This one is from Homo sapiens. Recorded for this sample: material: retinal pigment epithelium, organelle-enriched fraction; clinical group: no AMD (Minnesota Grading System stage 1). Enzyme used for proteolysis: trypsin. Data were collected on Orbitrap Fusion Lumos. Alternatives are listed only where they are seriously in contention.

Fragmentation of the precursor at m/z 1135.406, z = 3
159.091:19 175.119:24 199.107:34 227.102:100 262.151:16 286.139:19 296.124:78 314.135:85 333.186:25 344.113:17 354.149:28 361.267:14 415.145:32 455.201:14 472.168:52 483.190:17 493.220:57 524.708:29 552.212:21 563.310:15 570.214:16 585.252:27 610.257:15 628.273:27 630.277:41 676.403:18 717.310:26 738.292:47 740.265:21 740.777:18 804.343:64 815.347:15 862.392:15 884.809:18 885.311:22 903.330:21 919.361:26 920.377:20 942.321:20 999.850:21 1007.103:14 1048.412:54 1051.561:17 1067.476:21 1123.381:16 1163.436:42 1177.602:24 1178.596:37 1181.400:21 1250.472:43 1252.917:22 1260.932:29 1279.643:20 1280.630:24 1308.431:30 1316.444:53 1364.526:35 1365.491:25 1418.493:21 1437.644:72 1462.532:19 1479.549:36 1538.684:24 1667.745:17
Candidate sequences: {"C[Pyro-carbamidomethyl]IPESWQC[Carbamidomethyl]DTFNDC[Carbamidomethyl]EDNSDEDSSHC[Carbamidomethyl]ASR": 0.70}
Measured neutral mass: 3403.196 Da
Peak identities:
* 227.102 = internal PE
* 314.135 = internal PES
* 296.124 = internal PES-18
* 804.343 = y7
* 493.220 = y4
* 1048.412 = y9
* 1316.444 = y22-17^2
* 738.292 = b6-18
* 1250.472 = y11
* 1163.436 = y10
* 630.277 = y5
* 1479.549 = y13
* 1364.526 = y12
* 199.107 = internal PE-28
* 1260.932 = y21^2
* 524.708 = y9^2
* 354.149 = b3
* 628.273 = internal PESWQ
* 919.361 = y8
* 717.310 = y6
* 333.186 = y3
* 175.119 = y1
* 885.311 = y15^2 iso1
* 740.265 = y13^2
* 552.212 = b5-18
* 942.321 = y16^2
* 1462.532 = y13-17
* 159.091 = W immonium
* 884.809 = y15^2
* 483.190 = b4
* 262.151 = y2
* 570.214 = b5